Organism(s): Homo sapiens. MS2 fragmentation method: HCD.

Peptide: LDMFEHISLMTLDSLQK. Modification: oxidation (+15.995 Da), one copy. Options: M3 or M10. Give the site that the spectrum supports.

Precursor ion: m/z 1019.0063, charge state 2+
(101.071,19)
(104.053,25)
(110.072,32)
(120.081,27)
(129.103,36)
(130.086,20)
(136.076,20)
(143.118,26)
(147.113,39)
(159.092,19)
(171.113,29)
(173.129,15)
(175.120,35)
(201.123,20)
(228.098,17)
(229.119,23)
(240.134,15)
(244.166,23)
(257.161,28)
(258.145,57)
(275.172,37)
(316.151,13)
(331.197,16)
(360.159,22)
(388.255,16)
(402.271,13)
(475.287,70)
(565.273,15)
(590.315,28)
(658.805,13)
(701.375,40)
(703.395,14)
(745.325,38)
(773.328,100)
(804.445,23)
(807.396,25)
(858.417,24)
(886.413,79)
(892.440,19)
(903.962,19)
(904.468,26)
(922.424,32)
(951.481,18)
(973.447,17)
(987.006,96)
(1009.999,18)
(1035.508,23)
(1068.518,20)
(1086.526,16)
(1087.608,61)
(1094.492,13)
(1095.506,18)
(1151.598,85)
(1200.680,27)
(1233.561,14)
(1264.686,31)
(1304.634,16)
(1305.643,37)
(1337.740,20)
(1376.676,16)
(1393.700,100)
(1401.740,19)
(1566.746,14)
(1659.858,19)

Result: site M10, LDMFEHISLM[Oxidation]TLDSLQK. The ion evidence from b6 at 773.328, b7 at 886.413 and y10 at 1151.598 matches a modified M10 and not a modification on M3.

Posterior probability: 0.99
Annotation: Imm-Q (101.071); Imm-M (104.053); Imm-H (110.072); Imm-F (120.081); y1-H2O (129.103); y1-NH3 (130.086); y1 (147.113); a2 (201.123); b2 (229.119); y2-H2O (257.161); y2-NH3 (258.145); y2 (275.172); internal LDS (316.151); b3 (360.159); y3 (388.255); y4 (475.287); y5 (590.315); b11-H2O^2+ (658.805); y12^2+ (701.375); y6 (703.395); b6 (773.328); y7 (804.445); a7 (858.417); b7 (886.413); y8 (951.481); b8 (973.447); prec-CH4SO^2+ (987.006); prec-H2O^2+ (1009.999); b9-H2O (1068.518); b9 (1086.526); y10 (1151.598); y11-CH4SO (1200.680); b10 (1233.561); y11 (1264.686); y12-CH4SO (1337.740); y12 (1401.740)